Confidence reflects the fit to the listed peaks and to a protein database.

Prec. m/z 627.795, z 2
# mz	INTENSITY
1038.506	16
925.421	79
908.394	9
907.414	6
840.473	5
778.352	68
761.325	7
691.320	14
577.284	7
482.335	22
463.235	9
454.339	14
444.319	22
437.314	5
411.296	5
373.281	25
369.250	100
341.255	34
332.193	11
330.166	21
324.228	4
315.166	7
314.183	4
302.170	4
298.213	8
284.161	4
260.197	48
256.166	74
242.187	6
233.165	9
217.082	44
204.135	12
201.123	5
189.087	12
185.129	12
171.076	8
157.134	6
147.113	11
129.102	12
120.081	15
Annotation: imm(F) 120.081; y1-H2O 129.102; y1 147.113; a2 189.087; y2 204.135; b2 217.082; a3 302.170; y3-H2O 314.183; y3-NH3 315.166; b3 330.166; y3 332.193; y4 463.235; y6 691.320; y7-NH3 761.325; y7 778.352; y8-H2O 907.414; y8-NH3 908.394; y8 925.421; y9 1038.506
Ranking: {"TDIFSNNMQGK": "near certain"}
Mods: none; Elemental formula: C52H83N15O19S; Share of listed intensity explained: 46%; Backbone bonds with an ion: 8 of 10; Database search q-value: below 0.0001; Species: Cellulophaga lytica; Measured neutral mass: 1253.575 Da; Order not shown by the fragments: T1-D2

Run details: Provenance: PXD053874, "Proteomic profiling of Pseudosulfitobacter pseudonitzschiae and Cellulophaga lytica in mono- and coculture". Species in the dataset: Cellulophaga lytica and Pseudosulfitobacter pseudonitzschiae. The protease used was trypsin. Measured on Orbitrap Exploris 480 (HCD).